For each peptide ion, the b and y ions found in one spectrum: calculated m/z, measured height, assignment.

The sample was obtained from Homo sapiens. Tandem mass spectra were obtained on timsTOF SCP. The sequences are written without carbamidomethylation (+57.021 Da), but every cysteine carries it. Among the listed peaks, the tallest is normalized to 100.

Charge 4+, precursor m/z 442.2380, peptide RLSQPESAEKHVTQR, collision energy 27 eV
270.192 [22] b2
303.178 [18] y2
320.680 [31] y5 2+
357.224 [91] b3
384.727 [11] y6 2+
404.225 [74] y3
449.249 [11] y7 2+
484.767 [16] y8 2+
485.283 [100] b4
503.294 [81] y4
528.283 [77] y9 2+
592.805 [10] y10 2+
632.326 [11] b11 2+
640.353 [92] y5
641.331 [35] y11 2+
711.378 [14] b6
768.448 [25] y6
897.490 [14] y7
968.527 [14] y8
1055.559 [3] y9
1126.585 [2] b10

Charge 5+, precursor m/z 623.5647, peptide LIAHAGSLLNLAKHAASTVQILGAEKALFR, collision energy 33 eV
435.271 [73] y3
446.256 [66] y8 2+
502.798 [66] y9 2+
506.309 [93] y4
559.340 [100] y10 2+
563.330 [30] b6
623.369 [10] y11 2+
634.404 [42] y5
650.362 [91] b7
763.446 [37] y6
891.505 [91] y8
1004.589 [40] y9

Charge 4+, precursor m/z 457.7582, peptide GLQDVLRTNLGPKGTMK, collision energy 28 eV
379.201 [100] y3
436.222 [48] y4
442.253 [11] b8 2+
658.379 [86] y12 2+
661.370 [45] y6
718.392 [32] y7
831.476 [62] y8
945.519 [56] y9

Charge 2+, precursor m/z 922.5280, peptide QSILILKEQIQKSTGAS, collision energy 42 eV
329.182 [97] b3
442.266 [88] b4
550.283 [20] y6
555.350 [42] b5
668.434 [40] b6
678.342 [62] y7
791.426 [100] y8
925.572 [90] b8